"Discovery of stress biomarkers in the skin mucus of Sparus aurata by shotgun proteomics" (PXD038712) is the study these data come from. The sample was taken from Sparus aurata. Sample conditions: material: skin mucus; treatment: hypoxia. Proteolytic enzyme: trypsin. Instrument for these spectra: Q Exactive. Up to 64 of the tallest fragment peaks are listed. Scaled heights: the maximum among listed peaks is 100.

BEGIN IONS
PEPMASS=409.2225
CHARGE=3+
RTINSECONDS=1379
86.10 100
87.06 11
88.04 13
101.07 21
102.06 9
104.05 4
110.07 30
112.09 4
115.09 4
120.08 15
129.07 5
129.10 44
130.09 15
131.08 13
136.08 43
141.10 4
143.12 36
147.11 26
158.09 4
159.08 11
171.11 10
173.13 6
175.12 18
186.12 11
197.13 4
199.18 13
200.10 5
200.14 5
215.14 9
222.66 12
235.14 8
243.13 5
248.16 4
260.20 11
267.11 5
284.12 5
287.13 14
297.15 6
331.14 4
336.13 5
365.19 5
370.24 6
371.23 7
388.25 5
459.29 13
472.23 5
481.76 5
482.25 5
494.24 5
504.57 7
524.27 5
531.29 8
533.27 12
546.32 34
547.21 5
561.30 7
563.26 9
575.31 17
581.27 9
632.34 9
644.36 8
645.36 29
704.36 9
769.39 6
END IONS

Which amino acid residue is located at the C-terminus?
K, that is, lysine.

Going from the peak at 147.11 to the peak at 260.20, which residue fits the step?
The spacing of 113.09 matches leucine or isoleucine (L/I), whose residue mass is 113.08.

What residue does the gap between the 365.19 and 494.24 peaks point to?
Observed 129.05, residue mass 129.04, matched to glutamate (E).

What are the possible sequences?
NIHESVSAQIK
Reliability: very strong
Alternative assignments: -

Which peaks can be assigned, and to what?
{"Imm-L/I": 86.10, "y1-H2O": 129.10, "y5": 546.32, "Imm-H": 110.07, "y1": 147.11, "Imm-Q": 101.07, "y1-NH3": 130.09, "internal SAQ": 287.13, "y4": 459.29, "y2": 260.20, "a1": 87.06, "Imm-E": 102.06, "b5": 581.27, "b5-H2O": 563.26, "y3-NH3": 371.23, "y3-H2O": 370.24, "a2": 200.14, "y3": 388.25, "b4": 494.24, "b3": 365.19}

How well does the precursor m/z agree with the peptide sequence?
The calculated m/z comes out at 409.2227, for an error of -0.5 ppm.

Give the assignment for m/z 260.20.
What appears at m/z 260.20 is y2, namely the last 2 residues (IK), charge 1+.

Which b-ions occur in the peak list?
b3, b4 and b5.

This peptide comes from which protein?
Calcium/calmodulin dependent protein kinase I (CAMK1, A0A671W072), residues 337 to 347.